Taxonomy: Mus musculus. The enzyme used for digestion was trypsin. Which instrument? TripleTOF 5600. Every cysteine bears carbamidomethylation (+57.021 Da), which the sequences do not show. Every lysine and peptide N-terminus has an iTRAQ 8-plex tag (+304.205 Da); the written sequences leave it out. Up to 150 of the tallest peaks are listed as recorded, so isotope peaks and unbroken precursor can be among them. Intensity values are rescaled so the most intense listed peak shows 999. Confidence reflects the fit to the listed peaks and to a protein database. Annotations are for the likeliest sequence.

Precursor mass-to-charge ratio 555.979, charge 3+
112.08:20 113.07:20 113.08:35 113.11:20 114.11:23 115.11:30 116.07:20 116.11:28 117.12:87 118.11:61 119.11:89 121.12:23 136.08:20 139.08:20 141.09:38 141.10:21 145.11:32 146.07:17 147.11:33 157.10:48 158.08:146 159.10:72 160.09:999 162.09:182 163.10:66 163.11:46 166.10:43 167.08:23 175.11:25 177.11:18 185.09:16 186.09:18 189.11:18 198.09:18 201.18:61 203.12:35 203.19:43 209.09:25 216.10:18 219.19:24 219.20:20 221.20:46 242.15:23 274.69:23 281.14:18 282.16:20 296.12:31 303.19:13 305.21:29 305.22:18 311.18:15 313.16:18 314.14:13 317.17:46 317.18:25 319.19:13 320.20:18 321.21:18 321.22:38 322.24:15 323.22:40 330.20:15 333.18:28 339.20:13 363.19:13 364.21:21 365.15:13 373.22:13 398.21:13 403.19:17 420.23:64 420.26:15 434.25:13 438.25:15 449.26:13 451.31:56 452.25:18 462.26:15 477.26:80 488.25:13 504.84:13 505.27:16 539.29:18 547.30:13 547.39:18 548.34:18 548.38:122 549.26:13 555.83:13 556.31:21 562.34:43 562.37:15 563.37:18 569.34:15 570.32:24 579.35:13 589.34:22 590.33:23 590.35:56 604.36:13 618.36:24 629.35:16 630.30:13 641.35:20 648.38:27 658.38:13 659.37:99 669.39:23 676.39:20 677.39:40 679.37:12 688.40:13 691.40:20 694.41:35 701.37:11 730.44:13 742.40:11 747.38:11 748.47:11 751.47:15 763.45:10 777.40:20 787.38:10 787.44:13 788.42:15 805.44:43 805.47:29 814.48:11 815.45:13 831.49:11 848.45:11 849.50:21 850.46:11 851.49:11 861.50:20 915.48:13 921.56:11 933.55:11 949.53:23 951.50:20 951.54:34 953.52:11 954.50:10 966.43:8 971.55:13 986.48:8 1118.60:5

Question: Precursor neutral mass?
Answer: The expression (m/z − 1.00728) × 3 evaluates to 1664.915 Da.

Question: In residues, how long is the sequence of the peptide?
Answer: The peptide is 10 residues long.

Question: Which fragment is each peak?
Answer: tag reporter (113.11), tag reporter (114.11), tag reporter (115.11), tag reporter (116.11), tag reporter (117.12), tag reporter (118.11), tag reporter (119.11), y2(2+) (274.69), b1 (420.23), a2 (449.26), y1 (451.31), b2 (477.26), y2 (548.38), a3 (562.34), b3 (590.35), b4-H2O (659.37), b4 (677.39), b5-H2O (787.44), b5-NH3 (788.42), b5 (805.44), y5 (861.50), y6-H2O (971.55)

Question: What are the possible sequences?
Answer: DGLSQPSEPK
Probability correct: 99%
Competing matches: -